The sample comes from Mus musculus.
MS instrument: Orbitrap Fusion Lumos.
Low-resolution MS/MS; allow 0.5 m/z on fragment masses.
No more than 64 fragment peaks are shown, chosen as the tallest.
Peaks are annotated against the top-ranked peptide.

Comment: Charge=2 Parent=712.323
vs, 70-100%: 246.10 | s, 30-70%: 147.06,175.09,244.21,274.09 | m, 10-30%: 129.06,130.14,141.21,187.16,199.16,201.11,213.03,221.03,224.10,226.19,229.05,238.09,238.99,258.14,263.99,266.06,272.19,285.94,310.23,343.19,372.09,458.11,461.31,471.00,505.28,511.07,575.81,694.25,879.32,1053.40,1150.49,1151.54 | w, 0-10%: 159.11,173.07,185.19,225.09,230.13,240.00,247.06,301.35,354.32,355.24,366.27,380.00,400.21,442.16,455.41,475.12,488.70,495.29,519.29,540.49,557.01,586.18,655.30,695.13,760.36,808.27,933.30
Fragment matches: 175.09 (y1), 272.19 (y2), 400.21 (y3), 1053.40 (y10), 1150.49 (y11), 575.81 (y11²⁺), 655.30 (y12²⁺), 274.09 (b2), 458.11 (b4), 246.10 (a2), 343.19 (a3)
ID: LC[+57.0215]PSTAVGS[+79.9663]AQPR (85%); LC[+57.0215]PST[+79.9663]AVGSAQPR (10%)
Localization is not certain.
Mods: carbamidomethylation on C2 and phosphorylation on S9
Calculated monoisotopic mass: 1422.6327 Da
Explained intensity: 30%
Cleavages seen: 7 of 12
Observed mass: 1422.631 Da
Stretches of unproven order: T5-A10